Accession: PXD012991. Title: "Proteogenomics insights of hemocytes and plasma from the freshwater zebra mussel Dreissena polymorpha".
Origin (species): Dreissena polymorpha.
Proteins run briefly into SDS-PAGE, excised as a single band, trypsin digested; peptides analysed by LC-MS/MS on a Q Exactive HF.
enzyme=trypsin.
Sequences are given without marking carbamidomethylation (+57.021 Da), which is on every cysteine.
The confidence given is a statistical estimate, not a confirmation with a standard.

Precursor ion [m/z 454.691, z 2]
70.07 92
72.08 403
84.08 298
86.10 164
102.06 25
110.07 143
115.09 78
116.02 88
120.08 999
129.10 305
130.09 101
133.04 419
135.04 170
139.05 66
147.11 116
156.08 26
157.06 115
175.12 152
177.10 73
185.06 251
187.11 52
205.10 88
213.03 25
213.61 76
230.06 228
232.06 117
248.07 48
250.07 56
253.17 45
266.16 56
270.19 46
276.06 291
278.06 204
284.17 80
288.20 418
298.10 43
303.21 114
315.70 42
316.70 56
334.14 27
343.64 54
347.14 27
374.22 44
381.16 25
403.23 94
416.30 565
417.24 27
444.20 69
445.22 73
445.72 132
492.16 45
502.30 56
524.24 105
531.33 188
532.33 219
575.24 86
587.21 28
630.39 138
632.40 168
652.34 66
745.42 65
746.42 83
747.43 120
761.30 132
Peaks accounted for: y1 = 147.11, y2 = 284.17, y3 = 444.20, y4 = 575.24, y6 = 761.30, b2 = 205.10, b3 = 334.14, y1-H2O = 129.10, y1-NH3 = 130.09, y2-H2O = 266.16, y5-H2O++ = 343.64, a2 = 177.10, immonium K-NH3 = 84.08, immonium E = 102.06, immonium H = 110.07, immonium F = 120.08, immonium C(cam) = 133.04
Peptide: FGEMCHK - 99%
Mods: only the fixed ones
Theoretical neutral mass: 907.3680 Da
Intensity explained: 35%
Bond coverage: 6 of 6
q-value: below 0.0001
Taxon: Dreissena polymorpha
Probably co-isolated: CDVDIRK, charge 2, m/z 453.23; its peaks: b2 = 276.06, y2 = 303.21, y3 = 416.30, y4 = 531.33, y5 = 630.39, y6 = 745.42